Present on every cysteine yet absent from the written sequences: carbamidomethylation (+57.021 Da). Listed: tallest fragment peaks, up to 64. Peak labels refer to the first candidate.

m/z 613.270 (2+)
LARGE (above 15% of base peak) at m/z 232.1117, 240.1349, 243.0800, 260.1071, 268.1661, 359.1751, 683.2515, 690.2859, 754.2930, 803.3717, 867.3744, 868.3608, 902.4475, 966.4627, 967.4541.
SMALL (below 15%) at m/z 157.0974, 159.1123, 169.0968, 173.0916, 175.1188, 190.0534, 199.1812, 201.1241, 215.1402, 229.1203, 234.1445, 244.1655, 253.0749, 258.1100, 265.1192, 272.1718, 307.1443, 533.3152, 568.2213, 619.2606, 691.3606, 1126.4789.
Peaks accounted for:
* 232.1117 = a2
* 260.1071 = b2
* 307.1443 = y2
* 359.1751 = b3
* 568.2213 = y4
* 683.2515 = y5
* 690.2859 = y6-CH4SO
* 754.2930 = y6
* 803.3717 = y7-CH4SO
* 867.3744 = y7
* 902.4475 = y8-CH4SO
* 1126.4789 = y9
Candidate sequences:
  VCVIADNM[+15.9949]CK	99%
PTMs: oxidation on M8 | Molecular formula: C48H84N14O17S3 | Monoisotopic mass: 1224.5301 Da | Bonds covered: 7 of 9 | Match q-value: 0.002 | Precursor neutral mass: 1224.525 Da | Stretches of unproven order: N7-M8, C9-K10

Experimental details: Enzyme: trypsin. The instrument used was Q Exactive.